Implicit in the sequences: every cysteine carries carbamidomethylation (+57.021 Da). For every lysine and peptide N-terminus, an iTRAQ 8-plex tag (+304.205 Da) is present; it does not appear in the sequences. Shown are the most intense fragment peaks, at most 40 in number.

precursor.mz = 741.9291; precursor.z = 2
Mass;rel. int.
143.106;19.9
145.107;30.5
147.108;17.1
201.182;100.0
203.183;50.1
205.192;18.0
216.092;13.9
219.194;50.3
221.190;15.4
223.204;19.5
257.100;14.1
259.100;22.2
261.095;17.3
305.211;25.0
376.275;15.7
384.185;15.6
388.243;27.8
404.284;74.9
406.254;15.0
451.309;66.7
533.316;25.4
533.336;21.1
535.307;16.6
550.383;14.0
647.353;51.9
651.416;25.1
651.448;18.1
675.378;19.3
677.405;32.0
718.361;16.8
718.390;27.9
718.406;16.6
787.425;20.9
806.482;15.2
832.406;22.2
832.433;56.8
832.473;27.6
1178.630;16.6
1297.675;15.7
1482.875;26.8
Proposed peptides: {"TEGTLPEK": "fairly confident"}
Modifications: only the fixed ones; Theoretical neutral mass: 1481.8551 Da; Mass error: -7.7 ppm; Intensity explained: 14%; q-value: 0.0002; Source protein: Sodium- and chloride-dependent GABA transporter 3 (Slc6a11, P31647); Residues: 571-578; Organism: Rattus norvegicus; Observed mass: 1481.844 Da
Peaks accounted for:
- 451.309: y1
- 677.405: y3
- 406.254: b1
- 535.307: b2
- 305.211: intact tag

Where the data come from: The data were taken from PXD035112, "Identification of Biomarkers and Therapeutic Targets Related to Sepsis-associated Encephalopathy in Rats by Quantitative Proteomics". Sample: Rattus norvegicus. The sample: strain: Sprague-Dawley; material: whole brain tissue; time: 24 h after surgery; mixed groups: cecal ligation and puncture sepsis and sham surgery. Proteolytic enzyme: trypsin. These spectra were measured on TripleTOF 5600.